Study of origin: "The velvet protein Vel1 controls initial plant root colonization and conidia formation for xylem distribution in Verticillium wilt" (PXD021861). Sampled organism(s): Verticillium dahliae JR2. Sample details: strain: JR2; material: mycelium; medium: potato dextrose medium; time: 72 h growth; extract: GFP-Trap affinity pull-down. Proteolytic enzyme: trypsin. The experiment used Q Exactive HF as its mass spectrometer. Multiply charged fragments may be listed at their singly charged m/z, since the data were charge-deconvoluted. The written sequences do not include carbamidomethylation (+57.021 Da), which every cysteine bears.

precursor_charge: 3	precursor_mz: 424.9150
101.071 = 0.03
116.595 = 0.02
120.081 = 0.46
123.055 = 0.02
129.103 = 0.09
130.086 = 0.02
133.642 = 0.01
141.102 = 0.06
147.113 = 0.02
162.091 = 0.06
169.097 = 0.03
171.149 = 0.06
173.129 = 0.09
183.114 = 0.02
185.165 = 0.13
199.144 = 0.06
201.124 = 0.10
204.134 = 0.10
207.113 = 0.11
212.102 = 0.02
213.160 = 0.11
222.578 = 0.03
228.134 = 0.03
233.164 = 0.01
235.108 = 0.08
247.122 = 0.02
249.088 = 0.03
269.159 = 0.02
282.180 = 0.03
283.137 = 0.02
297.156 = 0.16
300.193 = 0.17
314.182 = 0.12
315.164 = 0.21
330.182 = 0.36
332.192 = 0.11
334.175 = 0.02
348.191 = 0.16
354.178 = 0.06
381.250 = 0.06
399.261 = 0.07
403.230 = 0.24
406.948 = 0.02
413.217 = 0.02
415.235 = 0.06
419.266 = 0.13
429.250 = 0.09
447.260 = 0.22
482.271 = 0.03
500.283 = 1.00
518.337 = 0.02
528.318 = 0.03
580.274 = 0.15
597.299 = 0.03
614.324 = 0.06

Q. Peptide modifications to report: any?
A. Negative.

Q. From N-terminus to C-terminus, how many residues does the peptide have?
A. 12 residues long.

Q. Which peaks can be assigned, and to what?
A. 101.071 = Imm-Q | 120.081 = Imm-F | 129.103 = y1-H2O | 130.086 = y1-NH3 | 141.102 = int. PA-CO | 147.113 = y1 | 169.097 = int. PA | 171.149 = int. VV-CO | 173.129 = int. SI-CO | 183.114 = int. SI-H2O | 185.165 = int. IV-CO | 199.144 = int. VV | 201.124 = int. SI | 204.134 = y2 | 207.113 = a2 | 212.102 = int. NP | 213.160 = int. IV | 228.134 = int. LN | 235.108 = b2 | 282.180 = int. SIV-H2O | 283.137 = int. NPA | 297.156 = int. PAQ | 300.193 = int. SIV | 314.182 = y3-H2O | 315.164 = y3-NH3 | 330.182 = b3-H2O | 332.192 = y3 | 348.191 = b3 | 354.178 = int. PAQG | 399.261 = int. SIVV | 403.230 = y4 | 419.266 = a4 | 429.250 = b4-H2O | 447.260 = b4 | 500.283 = y5 | 528.318 = b5-H2O | 597.299 = y6-NH3 | 614.324 = y6

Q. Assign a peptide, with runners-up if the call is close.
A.
* FSIVVLNPAQGK: firm, 99%

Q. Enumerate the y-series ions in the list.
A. y1, y2, y3, y4, y5 and y6.

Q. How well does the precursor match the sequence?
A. That is an error of -0.5 ppm, since the calculated m/z is 424.9152.